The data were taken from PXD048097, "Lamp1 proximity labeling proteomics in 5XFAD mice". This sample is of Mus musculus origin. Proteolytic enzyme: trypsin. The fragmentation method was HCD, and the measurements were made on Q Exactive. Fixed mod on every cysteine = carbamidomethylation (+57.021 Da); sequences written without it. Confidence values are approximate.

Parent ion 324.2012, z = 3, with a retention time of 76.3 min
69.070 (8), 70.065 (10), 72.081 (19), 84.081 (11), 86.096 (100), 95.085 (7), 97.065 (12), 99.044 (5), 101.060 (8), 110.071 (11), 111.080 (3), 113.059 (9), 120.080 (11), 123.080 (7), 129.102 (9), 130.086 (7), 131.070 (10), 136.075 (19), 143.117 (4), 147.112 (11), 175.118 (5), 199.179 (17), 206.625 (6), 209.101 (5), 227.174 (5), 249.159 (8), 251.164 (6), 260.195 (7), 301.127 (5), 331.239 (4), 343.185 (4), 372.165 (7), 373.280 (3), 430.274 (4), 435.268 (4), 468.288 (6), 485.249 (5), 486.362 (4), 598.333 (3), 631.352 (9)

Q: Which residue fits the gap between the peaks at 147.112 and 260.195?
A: That is a gap of 113.083, so it matches leucine or isoleucine (L/I) (residue mass 113.084).

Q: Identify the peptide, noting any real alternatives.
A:
1. LLLQNELK, 90%

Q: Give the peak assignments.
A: {"147.112": "y1", "260.195": "y2", "631.352": "y5", "227.174": "b2", "129.102": "y1-H2O", "130.086": "y1-NH3", "199.179": "a2", "84.081": "immonium K-NH3", "86.096": "immonium L/I"}

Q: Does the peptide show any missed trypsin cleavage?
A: No missed cleavages.

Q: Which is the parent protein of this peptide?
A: Rho-associated protein kinase 1 (Rock1, P70335), residues 784 to 791.

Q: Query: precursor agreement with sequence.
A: Calculated m/z 324.2026 implies an error of -4.2 ppm.

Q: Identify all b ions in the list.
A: b2.